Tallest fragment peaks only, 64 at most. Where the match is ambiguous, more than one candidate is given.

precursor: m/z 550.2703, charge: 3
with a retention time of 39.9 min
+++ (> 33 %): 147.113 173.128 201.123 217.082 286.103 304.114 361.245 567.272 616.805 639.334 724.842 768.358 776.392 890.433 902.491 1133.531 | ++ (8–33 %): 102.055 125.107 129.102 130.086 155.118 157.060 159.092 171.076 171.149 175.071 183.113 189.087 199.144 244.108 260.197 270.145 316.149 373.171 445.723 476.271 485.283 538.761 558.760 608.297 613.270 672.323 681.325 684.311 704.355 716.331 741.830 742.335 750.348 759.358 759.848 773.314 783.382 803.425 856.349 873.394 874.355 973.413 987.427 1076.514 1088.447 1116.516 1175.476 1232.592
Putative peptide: LSSEVGWNHYDTIK
Confidence: 99%
Mods: none
Calculated monoisotopic mass: 1647.7893 Da
Matched intensity: 79%
Precursor neutral mass: 1647.789 Da
Peak identities:
147.113 → y1+
260.197 → y2+
361.245 → y3+
476.271 → y4+
639.334 → y5+
776.392 → y6+
890.433 → y7+
445.723 → y7++
1076.514 → y8+
538.761 → y8++
1133.531 → y9+
567.272 → y9++
616.805 → y10++
681.325 → y11++
724.842 → y12++
768.358 → y13++
201.123 → b2+
129.102 → y1-H2O+
130.086 → y1-NH3+
1116.516 → y9-NH3+
558.760 → y9-NH3++
608.297 → y10-NH3++
672.323 → y11-H2O++
716.331 → y12-NH3++
759.848 → y13-NH3++
183.113 → b2-H2O+
270.145 → b3-H2O+
173.128 → a2+
157.060 → internal SS-H2O
175.071 → internal SS
189.087 → internal SE-CO
217.082 → internal SE
244.108 → internal GW
286.103 → internal SSE-H2O
304.114 → internal SSE
316.149 → internal SEV
373.171 → internal SEVG
102.055 → E immonium
159.092 → W immonium

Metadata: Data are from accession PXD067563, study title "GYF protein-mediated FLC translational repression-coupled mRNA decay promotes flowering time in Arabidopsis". Sample origin: Arabidopsis thaliana. GFP-Trap immunoprecipitation followed by mass spectrometry was used to identify proteins interacting with the GYF1 protein, which regulates FLC mRNA decay and translation and thereby flowering time in Arabidopsis. One-week-old gyf-1 seedlings complemented with pGYF1-GYF1-GFP were compared with wild-type seedlings lacking the GFP fusion, which served as a background control. Conditions of this sample: material: seedlings; time: 1 week old; genotype: wild type; treatment: GFP-Trap pull-down; extract: GFP-Trap immunoprecipitate, on-bead digest. Proteins were subjected to digestion with trypsin. MS/MS on Orbitrap Eclipse, fragmentation by HCD.